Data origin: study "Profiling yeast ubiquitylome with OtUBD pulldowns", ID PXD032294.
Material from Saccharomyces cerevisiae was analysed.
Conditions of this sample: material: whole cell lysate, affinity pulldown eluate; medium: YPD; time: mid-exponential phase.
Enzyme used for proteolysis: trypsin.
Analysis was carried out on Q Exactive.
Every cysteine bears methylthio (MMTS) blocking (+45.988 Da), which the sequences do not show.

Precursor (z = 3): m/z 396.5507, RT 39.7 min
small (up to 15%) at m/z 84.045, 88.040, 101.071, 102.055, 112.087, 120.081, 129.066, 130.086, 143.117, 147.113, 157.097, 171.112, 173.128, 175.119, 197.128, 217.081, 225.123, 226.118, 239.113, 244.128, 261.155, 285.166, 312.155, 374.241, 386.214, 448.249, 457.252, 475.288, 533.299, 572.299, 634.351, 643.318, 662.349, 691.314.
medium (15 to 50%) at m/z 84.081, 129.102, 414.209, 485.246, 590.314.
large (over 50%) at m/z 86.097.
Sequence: RQEAIDTLNK (0.99)
Monoisotopic mass: 1186.6306 Da
Precursor mass error: -0.3 ppm
Cleavages seen: 8 of 9
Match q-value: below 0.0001
Source protein: 1-acyl-sn-glycerol-3-phosphate acyltransferase (SLC1, P33333)
Measured neutral mass: 1186.630 Da
Order not fixed by the main ion series: R1-Q2
Assigned peaks: 84.045 (E-H2O immonium) | 84.081 (K-NH3 immonium) | 86.097 (L/I immonium) | 88.040 (D immonium) | 101.071 (Q immonium) | 102.055 (E immonium) | 112.087 (R-NH3 immonium) | 129.102 (y1-H2O) | 130.086 (y1-NH3) | 147.113 (y1) | 217.081 (internal DT) | 244.128 (y2-NH3) | 261.155 (y2) | 285.166 (b2) | 374.241 (y3) | 386.214 (a3) | 414.209 (b3) | 457.252 (a4) | 475.288 (y4) | 485.246 (b4) | 572.299 (y5-H2O) | 590.314 (y5)